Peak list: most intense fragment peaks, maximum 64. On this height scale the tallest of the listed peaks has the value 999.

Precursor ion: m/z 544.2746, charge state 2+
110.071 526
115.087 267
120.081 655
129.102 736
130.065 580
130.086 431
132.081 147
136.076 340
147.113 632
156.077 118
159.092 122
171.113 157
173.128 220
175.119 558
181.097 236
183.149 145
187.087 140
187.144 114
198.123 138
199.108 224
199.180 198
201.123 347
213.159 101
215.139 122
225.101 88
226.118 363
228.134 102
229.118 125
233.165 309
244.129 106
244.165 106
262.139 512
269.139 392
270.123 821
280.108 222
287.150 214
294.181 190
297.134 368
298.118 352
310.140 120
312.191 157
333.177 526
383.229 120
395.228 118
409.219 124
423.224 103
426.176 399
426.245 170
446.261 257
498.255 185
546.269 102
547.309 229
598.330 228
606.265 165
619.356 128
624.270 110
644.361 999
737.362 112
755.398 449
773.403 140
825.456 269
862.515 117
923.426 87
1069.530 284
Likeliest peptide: QWEPTLADK 0.99
PTMs: none | Formula: C49H74N12O16 | Precursor mass error: +0.1 ppm | Matched intensity: 43% | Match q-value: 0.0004 | Precursor neutral mass: 1086.535 Da
Marked peaks:
110.071 526 unknown
115.087 267 unknown
120.081 655 unknown
129.102 736 y1-H2O
130.065 580 unknown
130.086 431 y1-NH3
132.081 147 unknown
136.076 340 unknown
147.113 632 y1
156.077 118 unknown
159.092 122 imm. W
171.113 157 unknown
173.128 220 unknown
175.119 558 unknown
181.097 236 unknown
183.149 145 unknown
187.087 140 unknown
187.144 114 unknown
198.123 138 unknown
199.108 224 unknown
199.180 198 unknown
201.123 347 unknown
213.159 101 unknown
215.139 122 unknown
225.101 88 unknown
226.118 363 unknown
228.134 102 unknown
229.118 125 unknown
233.165 309 unknown
244.129 106 y2-H2O
244.165 106 unknown
262.139 512 y2
269.139 392 unknown
270.123 821 unknown
280.108 222 unknown
287.150 214 a2
294.181 190 internal PTL-H2O
297.134 368 b2-H2O
298.118 352 b2-NH3
310.140 120 unknown
312.191 157 internal PTL
333.177 526 y3
383.229 120 internal PTLA
395.228 118 unknown
409.219 124 unknown
423.224 103 unknown
426.176 399 b3-H2O
426.245 170 unknown
446.261 257 y4
498.255 185 internal PTLAD
546.269 102 unknown
547.309 229 y5
598.330 228 unknown
606.265 165 unknown
619.356 128 unknown
624.270 110 unknown
644.361 999 y6
737.362 112 b6-H2O
755.398 449 y7-H2O
773.403 140 y7
825.456 269 unknown
862.515 117 unknown
923.426 87 b8-H2O
1069.530 284 unknown

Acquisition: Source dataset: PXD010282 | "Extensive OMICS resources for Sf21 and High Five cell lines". Organisms in this study: Spodoptera frugiperda and Trichoplusia ni. Sample details: strain: Sf21; material: cells; extract: tryptic peptides, high pH reversed-phase prefractionated; method: MaxQuant Andromeda peak list, HCD FTMS. Protease used: trypsin. Note that fragments of known charge are reported as if singly charged.